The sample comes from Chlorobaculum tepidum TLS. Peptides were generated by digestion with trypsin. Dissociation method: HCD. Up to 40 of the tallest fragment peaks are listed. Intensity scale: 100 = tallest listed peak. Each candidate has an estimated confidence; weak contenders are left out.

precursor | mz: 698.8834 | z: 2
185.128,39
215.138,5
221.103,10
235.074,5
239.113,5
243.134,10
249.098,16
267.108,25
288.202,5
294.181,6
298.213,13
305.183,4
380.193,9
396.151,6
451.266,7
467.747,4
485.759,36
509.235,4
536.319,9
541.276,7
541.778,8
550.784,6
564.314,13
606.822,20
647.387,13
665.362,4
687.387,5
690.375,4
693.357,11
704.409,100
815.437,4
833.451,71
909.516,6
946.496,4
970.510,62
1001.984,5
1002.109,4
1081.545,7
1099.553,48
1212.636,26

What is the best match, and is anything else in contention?
AIIEHEGPVYLR - 99%

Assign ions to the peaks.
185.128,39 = b2
215.138,5 = int IE-CO
221.103,10 = unknown
235.074,5 = unknown
239.113,5 = int EH-CO
243.134,10 = int IE
249.098,16 = int EH-H2O
267.108,25 = int EH
288.202,5 = y2
294.181,6 = unknown
298.213,13 = b3
305.183,4 = unknown
380.193,9 = int IEH
396.151,6 = int EHE
451.266,7 = y3
467.747,4 = unknown
485.759,36 = y8(2+)
509.235,4 = int IEHE
536.319,9 = a5
541.276,7 = y9-H2O(2+)
541.778,8 = y9-H2O(2+) iso1
550.784,6 = unknown
564.314,13 = b5
606.822,20 = y10(2+)
647.387,13 = y5
665.362,4 = a6
687.387,5 = y6-NH3
690.375,4 = precursor-NH3(2+)
693.357,11 = b6
704.409,100 = y6
815.437,4 = y7-H2O
833.451,71 = y7
909.516,6 = unknown
946.496,4 = b9
970.510,62 = y8
1001.984,5 = unknown
1002.109,4 = unknown
1081.545,7 = y9-H2O
1099.553,48 = y9
1212.636,26 = y10

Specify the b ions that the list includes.
b2, b3, b5, b6 and b9.